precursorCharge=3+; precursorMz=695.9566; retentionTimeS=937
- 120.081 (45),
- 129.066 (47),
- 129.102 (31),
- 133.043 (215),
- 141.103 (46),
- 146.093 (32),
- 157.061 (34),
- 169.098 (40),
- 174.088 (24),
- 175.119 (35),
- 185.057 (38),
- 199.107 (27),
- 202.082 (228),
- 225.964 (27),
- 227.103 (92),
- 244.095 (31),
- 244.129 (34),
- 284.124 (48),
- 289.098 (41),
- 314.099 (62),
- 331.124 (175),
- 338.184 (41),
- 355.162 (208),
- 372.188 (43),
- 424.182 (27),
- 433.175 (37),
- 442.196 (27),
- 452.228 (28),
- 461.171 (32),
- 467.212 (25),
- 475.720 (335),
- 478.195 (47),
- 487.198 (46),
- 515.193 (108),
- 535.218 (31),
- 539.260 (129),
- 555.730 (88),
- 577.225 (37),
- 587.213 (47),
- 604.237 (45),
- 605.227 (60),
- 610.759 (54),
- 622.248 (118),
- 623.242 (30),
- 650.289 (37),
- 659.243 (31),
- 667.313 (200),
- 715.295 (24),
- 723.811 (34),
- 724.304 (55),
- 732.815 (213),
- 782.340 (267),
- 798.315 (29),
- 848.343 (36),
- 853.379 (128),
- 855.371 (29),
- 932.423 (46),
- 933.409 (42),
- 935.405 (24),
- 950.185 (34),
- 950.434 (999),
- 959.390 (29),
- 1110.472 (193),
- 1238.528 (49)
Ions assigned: 175.119 = y1; 338.184 = y2; 452.228 = y3; 539.260 = y4; 667.313 = y5; 782.340 = y6; 853.379 = y7; 950.434 = y8; 475.720 = y8++; 1110.472 = y9; 555.730 = y9++; 1238.528 = y10; 732.815 = y12++; 202.082 = b2; 331.124 = b3; 478.195 = b4; 535.218 = b5; 622.248 = b6; 848.343 = b8; 650.289 = y5-NH3; 932.423 = y8-H2O; 933.409 = y8-NH3; 467.212 = y8-NH3++; 610.759 = y10-H2O++; 723.811 = y12-H2O++; 724.304 = y12-NH3++; 185.057 = b2-NH3; 314.099 = b3-NH3; 461.171 = b4-NH3; 604.237 = b6-H2O; 605.227 = b6-NH3; 959.390 = b9-NH3; 174.088 = a2; 141.103 = PA-CO internal; 169.098 = PA internal; 199.107 = PE-CO internal; 227.103 = PE internal; 244.095 = NE internal; 284.124 = PAD internal; 289.098 = QC[+57.0215] internal; 355.162 = PEQ internal; 442.196 = SPEQ internal; 515.193 = PEQC[+57.0215] internal; 120.081 = immonium F; 133.043 = immonium C(cam)
Call: SNEFGSPEQC[+57.0215]PADQSNYR - very strong
Monoisotopic mass: 2084.8494 Da | Mass error: -0.7 ppm | Bonds covered: 15 of 17 | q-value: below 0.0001 | Observed mass: 2084.848 Da | Order not shown by the fragments: S1-N2, P7-E8

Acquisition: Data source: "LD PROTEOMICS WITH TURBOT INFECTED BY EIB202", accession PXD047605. Sampled organism(s): Scophthalmus maximus. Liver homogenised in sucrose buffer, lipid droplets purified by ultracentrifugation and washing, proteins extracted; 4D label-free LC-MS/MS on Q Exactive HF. Recorded for this sample: material: liver lipid droplets; time: 48 hours post-injection; treatment: PBS injection (control). Peptides were produced with trypsin as the protease. The spectra come from Q Exactive HF, and fragmentation was by HCD.